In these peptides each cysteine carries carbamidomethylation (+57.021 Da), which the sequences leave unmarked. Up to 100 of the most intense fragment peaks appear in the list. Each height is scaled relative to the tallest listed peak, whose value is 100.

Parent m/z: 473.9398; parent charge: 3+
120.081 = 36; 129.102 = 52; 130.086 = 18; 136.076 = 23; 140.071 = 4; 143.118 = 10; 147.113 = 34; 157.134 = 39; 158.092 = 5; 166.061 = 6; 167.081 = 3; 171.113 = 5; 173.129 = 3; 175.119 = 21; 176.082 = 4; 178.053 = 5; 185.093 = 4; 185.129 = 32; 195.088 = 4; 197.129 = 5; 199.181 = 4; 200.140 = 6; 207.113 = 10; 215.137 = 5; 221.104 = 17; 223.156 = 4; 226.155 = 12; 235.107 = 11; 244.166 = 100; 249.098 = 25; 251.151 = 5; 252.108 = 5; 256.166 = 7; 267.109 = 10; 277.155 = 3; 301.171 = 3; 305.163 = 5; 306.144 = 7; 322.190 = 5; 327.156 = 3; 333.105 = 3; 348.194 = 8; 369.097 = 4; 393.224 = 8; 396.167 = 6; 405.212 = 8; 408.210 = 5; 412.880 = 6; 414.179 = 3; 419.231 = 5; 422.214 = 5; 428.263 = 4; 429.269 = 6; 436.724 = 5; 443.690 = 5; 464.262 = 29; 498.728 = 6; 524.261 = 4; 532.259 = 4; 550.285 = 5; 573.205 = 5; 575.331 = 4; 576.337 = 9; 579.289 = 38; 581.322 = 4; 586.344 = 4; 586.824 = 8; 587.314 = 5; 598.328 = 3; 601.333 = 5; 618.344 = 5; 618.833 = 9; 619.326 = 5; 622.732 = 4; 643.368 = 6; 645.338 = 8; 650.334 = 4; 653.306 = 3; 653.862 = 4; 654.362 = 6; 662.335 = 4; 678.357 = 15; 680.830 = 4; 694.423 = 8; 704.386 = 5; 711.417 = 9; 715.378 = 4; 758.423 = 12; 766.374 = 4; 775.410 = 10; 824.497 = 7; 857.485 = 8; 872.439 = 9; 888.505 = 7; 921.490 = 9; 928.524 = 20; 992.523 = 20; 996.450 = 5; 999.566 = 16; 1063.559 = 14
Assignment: LAAYLILM(ox)RDPK [99%]
Mods: oxidation on M8
Theoretical neutral mass: 1418.7956 Da
Error: +1.4 ppm
Cleavages seen: 9 of 11
Measured neutral mass: 1418.798 Da
Peak assignments: 129.102 is y1-H2O, 130.086 is y1-NH3, 136.076 is immonium Y, 147.113 is y1, 157.134 is a2, 185.129 is b2, 226.155 is y2-H2O, 244.166 is y2, 256.166 is b3, 306.144 is int(AAY), 348.194 is int(AYL), 419.231 is b4, 532.259 is int(LM(ox)RD), 586.344 is y10-CH4SO^2, 598.328 is y5-CH4SO, 618.344 is y10^2, 653.862 is y11^2, 654.362 is y11^2 M+1, 662.335 is y5, 711.417 is y6-CH4SO, 775.410 is y6, 824.497 is y7-CH4SO, 888.505 is y7

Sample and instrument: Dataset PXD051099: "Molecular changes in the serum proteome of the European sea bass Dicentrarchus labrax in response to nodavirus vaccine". Taxon: Dicentrarchus labrax. Conditions of this sample: material: blood serum. Proteolysis was carried out with trypsin. The spectra were recorded on Orbitrap Exploris 480.